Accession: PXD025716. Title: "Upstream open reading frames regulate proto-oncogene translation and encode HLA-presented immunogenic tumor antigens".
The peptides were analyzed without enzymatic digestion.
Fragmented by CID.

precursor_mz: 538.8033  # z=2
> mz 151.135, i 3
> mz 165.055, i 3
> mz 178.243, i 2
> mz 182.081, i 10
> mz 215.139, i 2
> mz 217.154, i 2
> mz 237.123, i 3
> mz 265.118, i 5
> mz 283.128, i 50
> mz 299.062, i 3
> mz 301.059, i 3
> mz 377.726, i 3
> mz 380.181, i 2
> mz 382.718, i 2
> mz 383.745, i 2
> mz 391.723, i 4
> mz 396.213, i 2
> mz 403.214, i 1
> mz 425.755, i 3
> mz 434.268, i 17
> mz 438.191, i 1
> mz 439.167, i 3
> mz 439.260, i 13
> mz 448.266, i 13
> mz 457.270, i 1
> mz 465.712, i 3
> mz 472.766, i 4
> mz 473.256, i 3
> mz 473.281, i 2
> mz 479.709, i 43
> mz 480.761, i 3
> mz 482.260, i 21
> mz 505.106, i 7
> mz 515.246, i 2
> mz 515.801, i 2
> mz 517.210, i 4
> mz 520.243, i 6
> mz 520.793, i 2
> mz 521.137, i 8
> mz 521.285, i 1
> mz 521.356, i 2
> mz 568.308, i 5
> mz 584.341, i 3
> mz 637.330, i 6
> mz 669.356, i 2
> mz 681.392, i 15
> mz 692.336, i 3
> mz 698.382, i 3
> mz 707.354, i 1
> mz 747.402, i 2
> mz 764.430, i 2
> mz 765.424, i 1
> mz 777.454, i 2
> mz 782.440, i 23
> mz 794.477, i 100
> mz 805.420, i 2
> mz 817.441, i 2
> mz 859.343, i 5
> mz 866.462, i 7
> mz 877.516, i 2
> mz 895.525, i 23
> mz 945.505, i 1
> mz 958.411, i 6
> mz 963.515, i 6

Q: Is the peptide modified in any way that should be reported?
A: Negative.

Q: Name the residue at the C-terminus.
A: It is tyrosine (Y).

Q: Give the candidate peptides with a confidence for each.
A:
1. LPKNDLITY	0.99

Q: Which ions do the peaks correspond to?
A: 794.477 = b7; 283.128 = y2; 895.525 = b8; 482.260 = y8²⁺; 681.392 = b6; 439.260 = b8-H2O²⁺; 448.266 = b8²⁺; 182.081 = y1; 866.462 = y7; 963.515 = y8; 568.308 = b5; 265.118 = y2-H2O; 473.256 = y8-H2O²⁺; 777.454 = b7-NH3; 215.139 = internal-IT; 877.516 = b8-H2O; 396.213 = y3; 945.505 = y8-H2O